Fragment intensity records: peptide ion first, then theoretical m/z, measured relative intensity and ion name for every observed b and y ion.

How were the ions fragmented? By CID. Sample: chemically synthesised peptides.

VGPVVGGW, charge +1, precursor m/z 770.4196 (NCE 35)
• 254.1499 → 7 "b3"
• 262.1186 → 7 "y2"
• 319.1401 → 1 "y3"
• 353.2183 → 30 "b4"
• 418.2085 → 33 "y4"
• 452.2867 → 81 "b5"
• 509.3082 → 28 "b6"
• 566.3297 → 37 "b7"
• 614.3297 → 100 "y6"
• 671.3511 → 9 "y7"

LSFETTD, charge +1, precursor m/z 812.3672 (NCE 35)
• 235.0925 → 8 "y2"
• 336.1401 → 8 "y3"
• 348.1918 → 4 "b3"
• 465.1827 → 31 "y4"
• 477.2344 → 73 "b4"
• 578.2820 → 88 "b5"
• 612.2512 → 63 "y5"
• 679.3297 → 100 "b6"
• 699.2832 → 8 "y6"

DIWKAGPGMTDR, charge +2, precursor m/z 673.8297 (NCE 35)
• 229.1183 → 2 "b2"
• 290.1459 → 6 "y2"
• 391.1936 → 3 "y3"
• 415.1976 → 9 "b3"
• 466.7346 → 16 "y9 2+"
• 522.2341 → 2 "y4"
• 543.2925 → 8 "b4"
• 559.7742 → 42 "y10 2+"
• 579.2555 → 5 "y5"
• 586.7739 → 5 "b11 2+"
• 614.3297 → 20 "b5"
• 616.3162 → 52 "y11 2+"
• 733.3298 → 83 "y7"
• 804.3669 → 100 "y8"
• 932.4619 → 20 "y9"
• 956.4658 → 2 "b9"
• 1057.5135 → 6 "b10"
• 1118.5411 → 4 "y10"
• 1172.5405 → 11 "b11"

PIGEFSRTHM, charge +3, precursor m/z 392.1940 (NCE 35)
• 150.0583 → 7 "y1"
• 211.1441 → 36 "b2"
• 287.1172 → 1 "y2"
• 316.1527 → 1 "y5 2+"
• 444.7323 → 2 "b8 2+"
• 454.2082 → 3 "y7 2+"
• 482.7189 → 100 "y8 2+"
• 513.2618 → 25 "b9 2+"
• 539.2609 → 37 "y9 2+"
• 544.2661 → 3 "y4"
• 631.2980 → 3 "y5"
• 778.3665 → 3 "y6"
• 787.4097 → 1 "b7"

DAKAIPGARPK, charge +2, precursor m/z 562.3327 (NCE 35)
• 187.0713 → 5 "b2"
• 244.1656 → 7 "y2"
• 264.6663 → 2 "y5 2+"
• 298.6738 → 3 "b6 2+"
• 313.1927 → 5 "y6 2+"
• 315.1663 → 7 "b3"
• 327.1845 → 7 "b7 2+"
• 369.7347 → 7 "y7 2+"
• 386.2034 → 17 "b4"
• 400.2667 → 5 "y3"
• 405.2532 → 5 "y8 2+"
• 440.7536 → 5 "b9 2+"
• 469.3007 → 18 "y9 2+"
• 471.3038 → 7 "y4"
• 489.2800 → 8 "b10 2+"
• 499.2875 → 63 "b5"
• 504.8193 → 60 "y10 2+"
• 528.3253 → 27 "y5"
• 596.3402 → 5 "b6"
• 625.3780 → 100 "y6"
• 653.3617 → 5 "b7"
• 738.4621 → 18 "y7"
• 809.4992 → 22 "y8"
• 880.4999 → 7 "b9"
• 977.5527 → 3 "b10"

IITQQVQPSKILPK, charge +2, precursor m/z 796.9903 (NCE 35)
• 244.1656 → 15 "y2"
• 328.2231 → 2 "b3"
• 357.2496 → 9 "y3"
• 456.2816 → 3 "b4"
• 470.3337 → 4 "y4"
• 562.3271 → 4 "b10 2+"
• 569.3531 → 5 "y10 2+"
• 584.3402 → 7 "b5"
• 598.4286 → 3 "y5"
• 618.8691 → 3 "b11 2+"
• 633.3824 → 4 "y11 2+"
• 675.4112 → 3 "b12 2+"
• 683.4086 → 13 "b6"
• 683.9062 → 61 "y12 2+"
• 685.4607 → 3 "y6"
• 723.9376 → 3 "b13 2+"
• 740.4483 → 9 "y13 2+"
• 782.5134 → 56 "y7"
• 811.4672 → 17 "b7"
• 910.5720 → 22 "y8"
• 995.5520 → 3 "b9"
• 1009.6404 → 27 "y9"
• 1123.6470 → 11 "b10"
• 1137.6990 → 9 "y10"
• 1236.7311 → 22 "b11"
• 1265.7576 → 2 "y11"
• 1349.8151 → 100 "b12"
• 1366.8053 → 5 "y12"

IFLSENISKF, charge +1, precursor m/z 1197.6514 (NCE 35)
• 374.2438 → 5 "b3"
• 381.2133 → 12 "y3"
• 461.2758 → 9 "b4"
• 494.2973 → 14 "y4"
• 590.3184 → 11 "b5"
• 608.3402 → 51 "y5"
• 704.3614 → 71 "b6"
• 737.3828 → 19 "y6"
• 817.4454 → 100 "b7"
• 824.4149 → 41 "y7"
• 904.4775 → 30 "b8"
• 937.4989 → 37 "y8"
• 1032.5724 → 32 "b9"
• 1084.5674 → 9 "y9"

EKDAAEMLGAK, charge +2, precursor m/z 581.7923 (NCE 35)
• 275.1714 → 8 "y3"
• 373.1718 → 8 "b3"
• 515.2460 → 17 "b5"
• 517.2710 → 33 "y10 2+"
• 519.2960 → 25 "y5"
• 648.3385 → 42 "y6"
• 719.3756 → 42 "y7"
• 790.4128 → 33 "y8"
• 905.4397 → 100 "y9"
• 1016.4717 → 8 "b10"
• 1033.5347 → 25 "y10"

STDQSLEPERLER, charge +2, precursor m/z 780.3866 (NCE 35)
• 304.1139 → 2 "b3"
• 400.2247 → 11 "y6 2+"
• 417.2456 → 6 "y3"
• 432.1725 → 2 "b4"
• 464.7460 → 3 "y7 2+"
• 519.2045 → 2 "b5"
• 521.2880 → 3 "y8 2+"
• 564.8040 → 4 "y9 2+"
• 573.3467 → 12 "y4"
• 628.8333 → 100 "y10 2+"
• 632.2886 → 3 "b6"
• 686.3468 → 7 "y11 2+"
• 736.8706 → 2 "y12 2+"
• 761.3312 → 3 "b7"
• 799.4421 → 22 "y6"
• 928.4847 → 2 "y7"
• 987.4266 → 4 "b9"
• 1128.6007 → 1 "y9"
• 1143.5277 → 3 "b10"
• 1256.6117 → 1 "b11"
• 1385.6543 → 21 "b12"

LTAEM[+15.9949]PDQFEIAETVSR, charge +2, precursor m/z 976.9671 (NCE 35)
• 361.2194 → 2 "y3"
• 415.2187 → 2 "b4"
• 462.2671 → 9 "y4"
• 562.2542 → 9 "b5"
• 591.3097 → 8 "y5"
• 662.3468 → 23 "y6"
• 696.3437 → 4 "y12 2+"
• 769.8614 → 12 "y13 2+"
• 774.3339 → 3 "b7"
• 775.4308 → 10 "y7"
• 834.3827 → 3 "y14 2+"
• 869.9012 → 12 "y15 2+"
• 902.3924 → 4 "b8"
• 904.4734 → 13 "y8"
• 920.4251 → 2 "y16 2+"
• 1049.4608 → 3 "b9"
• 1051.5419 → 13 "y9"
• 1178.5034 → 5 "b10"
• 1179.6005 → 8 "y10"
• 1291.5875 → 8 "b11"
• 1294.6273 → 3 "y11"
• 1362.6246 → 4 "b12"
• 1391.6802 → 100 "y12"
• 1491.6672 → 6 "b13"
• 1538.7156 → 11 "y13"
• 1592.7148 → 1 "b14"
• 1667.7582 → 1 "y14"
• 1691.7833 → 2 "b15"

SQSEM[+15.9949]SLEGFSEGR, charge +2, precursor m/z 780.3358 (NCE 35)
• 232.1404 → 6 "y2"
• 303.1299 → 3 "b3"
• 361.1830 → 8 "y3"
• 432.1725 → 3 "b4"
• 448.2150 → 61 "y4"
• 564.7531 → 6 "y10 2+"
• 579.2079 → 6 "b5"
• 595.2834 → 16 "y5"
• 629.2744 → 1 "y11 2+"
• 652.3049 → 100 "y6"
• 666.2399 → 5 "b6"
• 672.7905 → 26 "y12 2+"
• 736.8198 → 5 "y13 2+"
• 894.4316 → 17 "y8"
• 908.3666 → 23 "b8"
• 965.3881 → 6 "b9"
• 981.4636 → 36 "y9"
• 1112.4564 → 24 "b10"
• 1128.4990 → 25 "y10"
• 1199.4885 → 4 "b11"
• 1257.5416 → 12 "y11"
• 1328.5311 → 7 "b12"
• 1344.5736 → 40 "y12"
• 1385.5526 → 3 "b13"

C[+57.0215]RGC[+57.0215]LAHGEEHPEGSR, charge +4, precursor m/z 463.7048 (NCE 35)
• 175.1190 → 1 "y1"
• 267.5992 → 4 "b4 2+"
• 273.1375 → 100 "y5 2+"
• 314.1422 → 1 "y8 3+"
• 319.1725 → 25 "y3"
• 324.1412 → 3 "b5 2+"
• 341.6670 → 3 "y6 2+"
• 359.6598 → 3 "b6 2+"
• 378.8356 → 28 "y10 3+"
• 390.8308 → 2 "b10 3+"
• 402.5146 → 4 "y11 3+"
• 406.1883 → 10 "y7 2+"
• 428.1893 → 14 "b7 2+"
• 436.5171 → 20 "b11 3+"
• 440.2093 → 1 "y12 3+"
• 448.2150 → 25 "y4"
• 456.7000 → 3 "b8 2+"
• 499.2203 → 39 "y9 2+"
• 512.5601 → 8 "y14 3+"
• 521.2213 → 19 "b9 2+"
• 534.1912 → 6 "b4"
• 545.2678 → 31 "y5"
• 559.9001 → 2 "b15 3+"
• 567.7498 → 28 "y10 2+"
• 585.7426 → 30 "b10 2+"
• 603.2683 → 9 "y11 2+"
• 647.2752 → 9 "b5"
• 654.2720 → 85 "b11 2+"
• 682.3267 → 2 "y6"
• 718.3123 → 18 "b6"
• 811.3693 → 1 "y7"
• 855.3712 → 3 "b7"
• 997.4333 → 1 "y9"
• 1041.4353 → 2 "b9"
• 1170.4779 → 4 "b10"